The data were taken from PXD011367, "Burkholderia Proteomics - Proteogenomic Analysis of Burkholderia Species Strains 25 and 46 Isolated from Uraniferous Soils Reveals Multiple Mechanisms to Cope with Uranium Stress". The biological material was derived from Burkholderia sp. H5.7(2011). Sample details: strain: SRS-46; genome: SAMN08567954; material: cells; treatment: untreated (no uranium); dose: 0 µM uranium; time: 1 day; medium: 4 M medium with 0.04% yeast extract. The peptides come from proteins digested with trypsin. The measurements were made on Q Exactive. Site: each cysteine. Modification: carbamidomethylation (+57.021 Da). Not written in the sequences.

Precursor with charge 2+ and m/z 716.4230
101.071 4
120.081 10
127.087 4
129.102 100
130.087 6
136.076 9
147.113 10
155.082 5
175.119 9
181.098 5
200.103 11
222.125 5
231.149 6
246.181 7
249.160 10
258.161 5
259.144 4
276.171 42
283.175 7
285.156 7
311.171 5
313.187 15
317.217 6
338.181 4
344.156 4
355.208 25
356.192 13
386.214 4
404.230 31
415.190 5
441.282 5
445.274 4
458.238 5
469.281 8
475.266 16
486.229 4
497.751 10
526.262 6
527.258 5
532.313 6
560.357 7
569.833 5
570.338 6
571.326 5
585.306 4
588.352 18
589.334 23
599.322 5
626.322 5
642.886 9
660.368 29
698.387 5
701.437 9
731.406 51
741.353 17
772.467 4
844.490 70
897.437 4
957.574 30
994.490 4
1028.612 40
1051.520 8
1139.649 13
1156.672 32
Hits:
1. FKQAIIAAGSQAVK (99%)
Modified residues: none
Molecular formula: C65H110N18O18
Calculated mass: 1430.8245 Da
Matched intensity: 75%
Cleavages seen: 13 of 13
Order not shown by the fragments: none
Assignments: {"y1": 147.113, "y2": 246.181, "y3": 317.217, "y4": 445.274, "y5": 532.313, "y6": 589.334, "y7": 660.368, "y8": 731.406, "y9": 844.490, "y10": 957.574, "y11": 1028.612, "y12": 1156.672, "y13(2+)": 642.886, "b2": 276.171, "b3": 404.230, "b4": 475.266, "b5": 588.352, "b6": 701.437, "b7": 772.467, "y1-H2O": 129.102, "y1-NH3": 130.087, "y12-NH3": 1139.649, "y12-H2O(2+)": 569.833, "b2-H2O": 258.161, "b2-NH3": 259.144, "b4-NH3": 458.238, "b5-H2O": 570.338, "b5-NH3": 571.326, "a5": 560.357, "internal-QA": 200.103, "internal-QAI": 313.187, "internal-AGSQ": 344.156, "internal-KQAI": 441.282, "imm(Q)": 101.071, "imm(F)": 120.081}